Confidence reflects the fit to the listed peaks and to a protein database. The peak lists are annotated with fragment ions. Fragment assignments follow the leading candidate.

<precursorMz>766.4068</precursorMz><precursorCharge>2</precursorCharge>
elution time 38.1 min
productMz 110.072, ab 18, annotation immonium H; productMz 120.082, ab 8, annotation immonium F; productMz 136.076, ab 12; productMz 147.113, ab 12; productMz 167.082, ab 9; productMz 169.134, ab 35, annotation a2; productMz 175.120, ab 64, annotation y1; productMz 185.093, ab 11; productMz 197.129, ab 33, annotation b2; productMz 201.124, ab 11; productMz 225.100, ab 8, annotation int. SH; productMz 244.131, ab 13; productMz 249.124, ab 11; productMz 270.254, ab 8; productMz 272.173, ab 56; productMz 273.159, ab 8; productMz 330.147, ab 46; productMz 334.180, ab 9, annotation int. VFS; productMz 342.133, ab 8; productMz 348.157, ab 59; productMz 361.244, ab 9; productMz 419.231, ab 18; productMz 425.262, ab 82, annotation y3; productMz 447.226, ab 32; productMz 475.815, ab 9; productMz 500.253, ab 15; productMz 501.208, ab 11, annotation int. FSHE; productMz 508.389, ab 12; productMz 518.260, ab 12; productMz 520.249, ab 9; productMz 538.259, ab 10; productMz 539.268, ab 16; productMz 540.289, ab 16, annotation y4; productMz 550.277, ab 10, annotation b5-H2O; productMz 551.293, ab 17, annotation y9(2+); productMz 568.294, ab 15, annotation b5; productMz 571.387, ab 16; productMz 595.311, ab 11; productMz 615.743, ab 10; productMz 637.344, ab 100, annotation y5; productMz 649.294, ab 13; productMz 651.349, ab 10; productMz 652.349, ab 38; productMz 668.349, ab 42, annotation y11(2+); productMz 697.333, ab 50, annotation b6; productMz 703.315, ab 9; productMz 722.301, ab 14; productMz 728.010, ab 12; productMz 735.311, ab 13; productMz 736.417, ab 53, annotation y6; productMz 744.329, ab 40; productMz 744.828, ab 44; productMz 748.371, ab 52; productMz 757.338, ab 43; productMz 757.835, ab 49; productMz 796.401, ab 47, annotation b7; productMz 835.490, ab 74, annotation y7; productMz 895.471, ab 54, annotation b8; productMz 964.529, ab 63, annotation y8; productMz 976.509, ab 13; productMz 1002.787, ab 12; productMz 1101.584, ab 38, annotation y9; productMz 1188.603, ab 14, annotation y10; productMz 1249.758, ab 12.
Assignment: PVFSHEVVPDHLR
Confidence in the match: 0.99
Competing matches: nothing close
Modified residues: none
Monoisotopic mass: 1530.7943 Da
Mass error: +3.1 ppm
Backbone bonds with an ion: 10 of 12
Source protein: Mediator of RNA polymerase II transcription subunit 8 (MED8, Q96G25)
Taxon: Homo sapiens

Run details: The sample is from Homo sapiens. Peptide fragmentation: HCD.